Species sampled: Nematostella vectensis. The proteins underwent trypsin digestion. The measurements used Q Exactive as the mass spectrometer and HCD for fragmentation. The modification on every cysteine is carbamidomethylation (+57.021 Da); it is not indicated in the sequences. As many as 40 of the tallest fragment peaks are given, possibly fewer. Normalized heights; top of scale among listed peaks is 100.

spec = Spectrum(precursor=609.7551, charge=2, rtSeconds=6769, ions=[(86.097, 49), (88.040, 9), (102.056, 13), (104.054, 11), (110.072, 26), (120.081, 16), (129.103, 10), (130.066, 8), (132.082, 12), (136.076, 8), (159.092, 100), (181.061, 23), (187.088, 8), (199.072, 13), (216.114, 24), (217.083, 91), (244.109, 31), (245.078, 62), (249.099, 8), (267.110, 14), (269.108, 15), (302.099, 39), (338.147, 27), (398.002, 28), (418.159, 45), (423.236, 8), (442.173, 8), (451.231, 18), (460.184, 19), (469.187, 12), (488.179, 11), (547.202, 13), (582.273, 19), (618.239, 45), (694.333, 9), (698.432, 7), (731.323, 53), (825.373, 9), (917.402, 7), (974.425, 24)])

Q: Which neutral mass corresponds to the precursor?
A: 1217.496 Da; that is (m/z − 1.00728) times 2.

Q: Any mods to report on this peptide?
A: The answer is no.

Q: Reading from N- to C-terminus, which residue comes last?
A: M (methionine).

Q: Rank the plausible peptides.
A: DEGWLAEHMM
Confidence: 99%

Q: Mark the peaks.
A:
418.159	y3
547.202	y4
618.239	y5
731.323	y6
917.402	y7
974.425	y8
245.078	b2
302.099	b3
488.179	b4
88.040	a1
217.083	a2
460.184	a4
216.114	int. GW-CO
244.109	int. GW
249.099	int. EH-H2O
267.110	int. EH
269.108	int. HM
338.147	int. AEH
451.231	int. LAEH
469.187	int. AEHM
86.097	immonium L/I
102.056	immonium E
104.054	immonium M
110.072	immonium H
159.092	immonium W

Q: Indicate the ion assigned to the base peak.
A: Ion: immonium W. m/z: 159.092. Corresponds to the immonium ion of tryptophan.